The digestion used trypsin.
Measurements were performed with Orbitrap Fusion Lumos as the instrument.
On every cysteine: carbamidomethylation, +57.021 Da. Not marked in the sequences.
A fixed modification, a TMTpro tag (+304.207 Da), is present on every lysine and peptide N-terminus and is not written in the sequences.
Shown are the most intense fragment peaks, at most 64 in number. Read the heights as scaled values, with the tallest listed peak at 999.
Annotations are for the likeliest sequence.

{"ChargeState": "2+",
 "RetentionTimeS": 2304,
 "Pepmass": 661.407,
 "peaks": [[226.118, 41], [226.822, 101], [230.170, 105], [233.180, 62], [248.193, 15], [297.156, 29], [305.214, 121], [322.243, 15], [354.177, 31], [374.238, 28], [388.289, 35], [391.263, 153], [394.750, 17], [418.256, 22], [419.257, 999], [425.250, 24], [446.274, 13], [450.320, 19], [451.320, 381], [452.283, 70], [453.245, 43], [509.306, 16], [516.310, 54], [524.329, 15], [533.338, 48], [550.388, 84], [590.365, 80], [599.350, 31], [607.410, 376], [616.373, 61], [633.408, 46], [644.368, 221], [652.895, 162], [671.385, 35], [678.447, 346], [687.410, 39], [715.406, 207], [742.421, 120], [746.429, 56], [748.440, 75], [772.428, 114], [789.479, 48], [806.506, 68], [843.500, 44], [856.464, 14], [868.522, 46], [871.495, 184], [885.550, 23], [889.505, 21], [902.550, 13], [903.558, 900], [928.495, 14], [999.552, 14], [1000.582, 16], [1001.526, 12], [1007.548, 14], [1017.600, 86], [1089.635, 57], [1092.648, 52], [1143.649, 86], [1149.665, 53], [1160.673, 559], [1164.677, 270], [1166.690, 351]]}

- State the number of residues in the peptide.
  It contains 7 residues.

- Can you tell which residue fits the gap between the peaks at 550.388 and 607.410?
  Observed 57.022, residue mass 57.021, matched to glycine (G).

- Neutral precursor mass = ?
  1320.799 Da, calculated as (m/z − 1.00728) × 2.

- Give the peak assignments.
  451.320: y1 +K | 550.388: y2 +V | 607.410: y3 +G | 678.447: y4 +A | 806.506: y5 +Q | 903.558: y6 +P | 452.283: y6^2 | 419.257: b1 +N | 516.310: b2 +P | 644.368: b3 +Q | 715.406: b4 +A | 772.428: b5 +G | 871.495: b6 +V | 789.479: y5-NH3 | 391.263: a1 | 616.373: a3 | 687.410: a4 | 843.500: a6 | 652.895: parent-NH3^2 | 226.118: int. PQ | 297.156: int. PQA | 354.177: int. PQAG | 453.245: int. PQAGV | 305.214: cleaved tag

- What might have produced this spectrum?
  NPQAGVK 0.99

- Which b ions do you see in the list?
  b1, b2, b3, b4, b5 and b6.

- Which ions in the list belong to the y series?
  y1, y2, y3, y4, y5 and y6.

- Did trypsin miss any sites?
  None.

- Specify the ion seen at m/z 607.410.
  The ion y3 accounts for m/z 607.410: the last 3 residues (GVK), charge 1+.